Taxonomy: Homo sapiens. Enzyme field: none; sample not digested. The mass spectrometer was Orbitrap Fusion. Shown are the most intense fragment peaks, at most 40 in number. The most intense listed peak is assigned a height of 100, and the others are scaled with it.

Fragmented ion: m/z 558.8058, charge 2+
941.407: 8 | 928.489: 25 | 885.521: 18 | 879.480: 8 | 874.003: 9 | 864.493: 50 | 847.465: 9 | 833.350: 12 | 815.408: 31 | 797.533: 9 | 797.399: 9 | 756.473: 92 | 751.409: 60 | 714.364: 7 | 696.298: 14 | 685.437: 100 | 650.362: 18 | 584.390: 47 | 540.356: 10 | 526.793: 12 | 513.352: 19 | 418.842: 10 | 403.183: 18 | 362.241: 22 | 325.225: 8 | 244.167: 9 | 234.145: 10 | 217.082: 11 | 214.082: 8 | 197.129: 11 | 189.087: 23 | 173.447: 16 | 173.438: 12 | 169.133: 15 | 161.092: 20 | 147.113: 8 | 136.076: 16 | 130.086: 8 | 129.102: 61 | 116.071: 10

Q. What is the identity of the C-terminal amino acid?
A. Residue: lysine (K).

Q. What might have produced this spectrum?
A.
  GSSEATALRPK | 99%

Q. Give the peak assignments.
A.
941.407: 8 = ? | 928.489: 25 = ? | 885.521: 18 = y8 | 879.480: 8 = ? | 874.003: 9 = ? | 864.493: 50 = ? | 847.465: 9 = ? | 833.350: 12 = ? | 815.408: 31 = ? | 797.533: 9 = ? | 797.399: 9 = ? | 756.473: 92 = y7 | 751.409: 60 = ? | 714.364: 7 = ? | 696.298: 14 = ? | 685.437: 100 = y6 | 650.362: 18 = ? | 584.390: 47 = y5 | 540.356: 10 = ? | 526.793: 12 = ? | 513.352: 19 = y4 | 418.842: 10 = ? | 403.183: 18 = ? | 362.241: 22 = ? | 325.225: 8 = ? | 244.167: 9 = y2 | 234.145: 10 = ? | 217.082: 11 = ? | 214.082: 8 = b3-H2O | 197.129: 11 = ? | 189.087: 23 = ? | 173.447: 16 = ? | 173.438: 12 = ? | 169.133: 15 = ? | 161.092: 20 = ? | 147.113: 8 = y1 | 136.076: 16 = ? | 130.086: 8 = y1-NH3 | 129.102: 61 = y1-H2O | 116.071: 10 = ?

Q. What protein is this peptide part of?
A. Probable E3 ubiquitin-protein ligase HERC1 (HERC1, Q15751), residues 647 to 657.

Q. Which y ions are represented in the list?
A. y1, y2, y4, y5, y6, y7 and y8.

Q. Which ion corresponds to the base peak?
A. The annotation at m/z 685.437 is y6, which stands for the last 6 residues (TALRPK), charge 1+.